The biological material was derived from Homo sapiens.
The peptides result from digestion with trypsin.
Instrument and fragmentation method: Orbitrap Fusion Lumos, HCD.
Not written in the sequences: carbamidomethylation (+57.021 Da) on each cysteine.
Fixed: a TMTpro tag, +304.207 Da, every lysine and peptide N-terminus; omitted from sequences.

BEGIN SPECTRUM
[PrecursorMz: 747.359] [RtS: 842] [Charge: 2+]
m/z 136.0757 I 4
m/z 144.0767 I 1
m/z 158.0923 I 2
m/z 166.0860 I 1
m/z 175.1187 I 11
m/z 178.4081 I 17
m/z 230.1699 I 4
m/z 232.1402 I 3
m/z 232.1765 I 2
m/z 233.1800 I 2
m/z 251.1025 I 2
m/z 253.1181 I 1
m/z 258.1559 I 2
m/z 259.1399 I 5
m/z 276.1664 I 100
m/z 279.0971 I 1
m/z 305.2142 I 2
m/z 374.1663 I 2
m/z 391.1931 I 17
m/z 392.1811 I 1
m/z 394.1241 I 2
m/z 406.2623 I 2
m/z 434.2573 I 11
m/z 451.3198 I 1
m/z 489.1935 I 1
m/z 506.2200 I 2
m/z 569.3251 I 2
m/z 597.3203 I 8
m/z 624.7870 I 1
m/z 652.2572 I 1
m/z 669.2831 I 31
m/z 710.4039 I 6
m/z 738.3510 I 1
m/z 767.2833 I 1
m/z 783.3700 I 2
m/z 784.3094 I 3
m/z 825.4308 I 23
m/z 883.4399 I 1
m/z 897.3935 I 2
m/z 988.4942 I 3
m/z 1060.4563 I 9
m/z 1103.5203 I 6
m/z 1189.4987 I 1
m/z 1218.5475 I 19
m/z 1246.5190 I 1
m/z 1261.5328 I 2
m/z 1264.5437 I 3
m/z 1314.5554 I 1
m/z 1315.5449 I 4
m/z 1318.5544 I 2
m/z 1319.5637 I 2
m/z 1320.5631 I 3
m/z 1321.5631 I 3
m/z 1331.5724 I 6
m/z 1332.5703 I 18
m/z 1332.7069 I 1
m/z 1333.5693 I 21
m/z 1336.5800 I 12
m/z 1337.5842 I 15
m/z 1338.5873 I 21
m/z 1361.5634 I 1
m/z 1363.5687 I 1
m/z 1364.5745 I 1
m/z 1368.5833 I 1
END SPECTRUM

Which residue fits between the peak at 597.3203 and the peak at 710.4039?
The residue matching the gap of 113.0836 is leucine or isoleucine (L/I), residue mass 113.0841.

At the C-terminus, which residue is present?
R = arginine.

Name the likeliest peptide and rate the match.
EYLDYDDTR (99%)

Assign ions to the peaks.
immonium Y at 136.0757 | y1-NH3 at 158.0923 | y1 at 175.1187 | DY-CO internal at 251.1025 | y2-H2O at 258.1559 | y2-NH3 at 259.1399 | y2 at 276.1664 | DY internal at 279.0971 | tag ion at 305.2142 | y3-NH3 at 374.1663 | y3 at 391.1931 | YLD internal at 392.1811 | DYD internal at 394.1241 | a1 at 406.2623 | b1 at 434.2573 | y4-NH3 at 489.1935 | y4 at 506.2200 | a2 at 569.3251 | b2 at 597.3203 | y5-NH3 at 652.2572 | y5 at 669.2831 | b3 at 710.4039 | precursor-H2O²⁺ at 738.3510 | y6-NH3 at 767.2833 | y6 at 784.3094 | b4 at 825.4308 | y7 at 897.3935 | b5 at 988.4942 | y8 at 1060.4563 | b6 at 1103.5203 | b7 at 1218.5475

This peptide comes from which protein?
Nucleolar complex protein 4 homolog (NOC4L, Q9BVI4), residues 173 to 181.

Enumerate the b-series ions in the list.
b1, b2, b3, b4, b5, b6 and b7.